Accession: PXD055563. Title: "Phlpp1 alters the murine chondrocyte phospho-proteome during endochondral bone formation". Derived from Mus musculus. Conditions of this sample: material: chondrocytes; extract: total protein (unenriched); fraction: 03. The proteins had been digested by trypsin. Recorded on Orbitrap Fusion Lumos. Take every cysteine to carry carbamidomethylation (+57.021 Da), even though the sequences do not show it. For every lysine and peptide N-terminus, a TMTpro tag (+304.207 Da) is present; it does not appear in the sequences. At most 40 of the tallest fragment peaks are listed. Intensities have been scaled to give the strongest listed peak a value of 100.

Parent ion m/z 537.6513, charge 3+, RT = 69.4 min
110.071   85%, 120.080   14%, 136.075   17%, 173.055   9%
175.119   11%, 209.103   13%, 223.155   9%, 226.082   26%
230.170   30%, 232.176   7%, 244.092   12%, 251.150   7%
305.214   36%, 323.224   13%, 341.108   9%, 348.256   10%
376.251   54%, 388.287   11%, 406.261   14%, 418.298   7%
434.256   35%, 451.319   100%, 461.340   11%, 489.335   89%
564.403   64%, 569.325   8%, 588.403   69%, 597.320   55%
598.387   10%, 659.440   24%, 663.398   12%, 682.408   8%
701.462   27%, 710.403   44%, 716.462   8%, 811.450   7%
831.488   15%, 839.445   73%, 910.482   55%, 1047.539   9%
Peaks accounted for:
* 451.319 = y1
* 564.403 = y2
* 701.462 = y3
* 434.256 = b1
* 597.320 = b2
* 710.403 = b3
* 839.445 = b4
* 910.482 = b5
* 1047.539 = b6
* 406.261 = a1
* 569.325 = a2
* 682.408 = a3
* 811.450 = a4
* 209.103 = int AH
* 223.155 = int HL-CO
* 251.150 = int HL
* 110.071 = imm(H)
* 136.075 = imm(Y)
* 305.214 = intact tag
First choice: EYLEAHLK
How sure: 99%
Modified residues: only the fixed ones
Share of listed intensity explained: 60%
Bond coverage: 7 of 7
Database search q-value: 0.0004
Species: Mus musculus
Neutral mass: 1609.932 Da
Stretches of unproven order: none